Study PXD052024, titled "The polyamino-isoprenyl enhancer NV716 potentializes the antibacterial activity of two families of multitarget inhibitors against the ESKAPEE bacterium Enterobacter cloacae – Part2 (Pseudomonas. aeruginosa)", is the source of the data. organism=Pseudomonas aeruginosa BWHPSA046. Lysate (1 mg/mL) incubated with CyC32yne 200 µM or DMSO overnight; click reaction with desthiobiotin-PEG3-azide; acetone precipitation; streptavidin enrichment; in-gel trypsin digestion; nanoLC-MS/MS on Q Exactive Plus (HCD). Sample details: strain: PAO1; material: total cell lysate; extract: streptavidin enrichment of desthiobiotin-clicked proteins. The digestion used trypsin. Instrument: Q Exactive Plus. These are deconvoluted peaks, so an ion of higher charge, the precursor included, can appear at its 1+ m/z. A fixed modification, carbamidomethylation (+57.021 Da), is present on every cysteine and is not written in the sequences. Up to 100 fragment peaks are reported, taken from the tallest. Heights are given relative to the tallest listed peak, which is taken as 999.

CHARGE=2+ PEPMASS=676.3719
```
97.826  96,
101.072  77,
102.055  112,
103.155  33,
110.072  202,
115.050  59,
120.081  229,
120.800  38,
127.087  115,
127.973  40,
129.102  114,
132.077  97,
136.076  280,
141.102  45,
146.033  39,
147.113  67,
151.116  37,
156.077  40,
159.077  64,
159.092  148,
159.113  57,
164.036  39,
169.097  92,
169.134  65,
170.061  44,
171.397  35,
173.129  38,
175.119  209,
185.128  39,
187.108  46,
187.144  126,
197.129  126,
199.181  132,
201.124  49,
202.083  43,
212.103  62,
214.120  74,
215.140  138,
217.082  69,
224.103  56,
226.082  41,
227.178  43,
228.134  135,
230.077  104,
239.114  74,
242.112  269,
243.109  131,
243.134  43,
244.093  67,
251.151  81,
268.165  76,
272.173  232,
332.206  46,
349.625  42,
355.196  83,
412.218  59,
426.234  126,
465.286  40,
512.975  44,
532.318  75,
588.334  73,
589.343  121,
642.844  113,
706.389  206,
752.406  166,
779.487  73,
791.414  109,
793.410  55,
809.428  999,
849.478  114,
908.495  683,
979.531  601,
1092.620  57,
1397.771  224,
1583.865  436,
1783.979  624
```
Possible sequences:
* ASTLAVGYGFIPR [99%]
Precursor mass error: -0.3 ppm
Explained intensity: 49%
Cleavages seen: 10 of 12
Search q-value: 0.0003
Species: Pseudomonas aeruginosa
Precursor neutral mass: 1350.729 Da
Order taken from the database: A1-S2, F10-I11
What each peak is:
m/z 120.081: immonium F
m/z 136.076: immonium Y
m/z 159.077: b2
m/z 175.119: y1
m/z 185.128: LA internal
m/z 187.144: TL-28 internal
m/z 197.129: TL-18 internal
m/z 215.140: TL internal
m/z 228.134: AVG internal
m/z 242.112: b3-18
m/z 272.173: y2
m/z 355.196: b4-18
m/z 426.234: b5-18
m/z 532.318: y4
m/z 588.334: y11-18(2+)
m/z 589.343: y5
m/z 752.406: y6
m/z 809.428: y7
m/z 908.495: y8
m/z 979.531: y9
m/z 1092.620: y10